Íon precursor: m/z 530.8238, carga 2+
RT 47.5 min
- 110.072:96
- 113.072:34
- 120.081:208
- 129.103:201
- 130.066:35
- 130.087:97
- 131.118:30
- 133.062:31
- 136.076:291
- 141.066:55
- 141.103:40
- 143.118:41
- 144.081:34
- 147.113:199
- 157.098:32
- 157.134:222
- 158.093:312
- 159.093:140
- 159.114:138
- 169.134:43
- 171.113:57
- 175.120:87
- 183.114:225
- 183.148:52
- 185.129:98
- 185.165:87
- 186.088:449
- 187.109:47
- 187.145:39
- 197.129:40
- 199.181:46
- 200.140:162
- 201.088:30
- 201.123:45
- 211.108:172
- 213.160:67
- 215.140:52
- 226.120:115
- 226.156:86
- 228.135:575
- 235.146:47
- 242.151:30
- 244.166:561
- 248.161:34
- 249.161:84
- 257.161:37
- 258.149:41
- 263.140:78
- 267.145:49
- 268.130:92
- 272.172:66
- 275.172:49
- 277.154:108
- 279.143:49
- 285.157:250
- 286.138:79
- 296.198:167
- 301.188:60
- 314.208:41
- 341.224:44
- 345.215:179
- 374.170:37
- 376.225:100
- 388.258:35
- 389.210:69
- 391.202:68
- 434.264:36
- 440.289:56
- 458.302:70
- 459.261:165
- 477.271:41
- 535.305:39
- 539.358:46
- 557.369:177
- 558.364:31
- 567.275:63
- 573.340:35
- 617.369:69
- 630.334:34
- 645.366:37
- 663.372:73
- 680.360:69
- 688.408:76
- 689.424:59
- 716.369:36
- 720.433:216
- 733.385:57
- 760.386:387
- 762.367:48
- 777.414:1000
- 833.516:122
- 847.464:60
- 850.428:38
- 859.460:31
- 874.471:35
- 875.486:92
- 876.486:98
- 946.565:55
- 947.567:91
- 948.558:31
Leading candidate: LNLYVLTPK - high, 99%
PTMs: none; Chemical formula: C51H85N11O13; Calculated monoisotopic mass: 1059.6328 Da; Bonds covered: 8 of 8; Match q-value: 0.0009; Observed mass: 1059.633 Da; Order not shown by the fragments: none
Ions assigned:
ion	m/z
y1-18	129.103
y1-17	130.087
imm(Y)	136.076
y1	147.113
a2	200.140
b2-17	211.108
y2-18	226.156
b2	228.135
y2	244.166
internal VLT-18	296.198
internal VLT	314.208
b3	341.224
y3	345.215
internal LYV	376.225
internal NLY	391.202
y4-18	440.289
y4	458.302
internal YVLT	477.271
y5-18	539.358
y5	557.369
y6	720.433
y7	833.516
y8	947.567

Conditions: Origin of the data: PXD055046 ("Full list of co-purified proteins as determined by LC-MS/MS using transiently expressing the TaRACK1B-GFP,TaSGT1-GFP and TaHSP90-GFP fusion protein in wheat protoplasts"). The sample was sourced from Triticum aestivum. GFP-tagged wheat proteins TaRACK1B, TaSGT1 and TaHSP90 were transiently expressed in wheat protoplasts and immunoprecipitated to identify their co-purifying interacting proteins by LC-MS/MS. Each run holds the pull-down of one bait protein. Recorded for this sample: material: protoplasts; genotype: transient expression of TaSGT1-GFP; treatment: bait TaSGT1-GFP; time: 16 h after transfection; extract: immunoprecipitation eluate. The digestion used trypsin. Fragmentation by HCD.